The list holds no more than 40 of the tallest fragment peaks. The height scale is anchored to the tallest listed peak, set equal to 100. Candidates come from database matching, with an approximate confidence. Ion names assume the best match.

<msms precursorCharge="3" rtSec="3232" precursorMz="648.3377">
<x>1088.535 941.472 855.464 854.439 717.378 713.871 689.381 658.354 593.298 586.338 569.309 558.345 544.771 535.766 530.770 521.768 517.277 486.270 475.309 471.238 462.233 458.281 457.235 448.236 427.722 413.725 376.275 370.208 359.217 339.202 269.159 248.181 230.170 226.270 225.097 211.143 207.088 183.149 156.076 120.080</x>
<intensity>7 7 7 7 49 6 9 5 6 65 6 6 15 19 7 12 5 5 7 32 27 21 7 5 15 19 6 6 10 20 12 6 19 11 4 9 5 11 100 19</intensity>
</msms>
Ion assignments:
mz,ion
156.076,y1+
269.159,y2+
370.208,y3+
517.277,y4+
855.464,y7+
359.217,b1+
458.281,b2+
586.338,b3+
717.378,b4+
854.439,b5+
427.722,b5++
941.472,b6+
471.238,b6++
1088.535,b7+
544.771,b7++
593.298,b8++
713.871,b10++
569.309,b3-NH3+
462.233,b6-H2O++
535.766,b7-H2O++
558.345,a3+
689.381,a4+
183.149,internal PL-CO
207.088,internal HS-H2O
211.143,internal PL
225.097,internal HS
339.202,internal PLQ
486.270,internal FPLQ
120.080,imm. F
230.170,whole tag
Peptide call: (tmt)-EVQMHSFPLQFTLH
Match confidence: near certain, 99%
Modifications: a TMT 6/10/11-plex tag on the N-terminus | Molecular formula: C87[13C]4H136N21[15N]O23S | Precursor mass error: -3.1 ppm | Share of listed intensity explained: 86% | Measured neutral mass: 1941.991 Da | Peptide ends: one end was not made by the enzyme | Order not fixed by the main ion series: L9-Q10

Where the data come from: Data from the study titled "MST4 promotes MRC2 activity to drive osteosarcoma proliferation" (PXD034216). The biological source of the sample is Homo sapiens. The sample: strain: SaOS-2; material: osteosarcoma cells; tmt mix: MST4 overexpression and empty vector control, three replicates each. The protease used was trypsin. The spectra come from Orbitrap Fusion, and fragmentation was by HCD.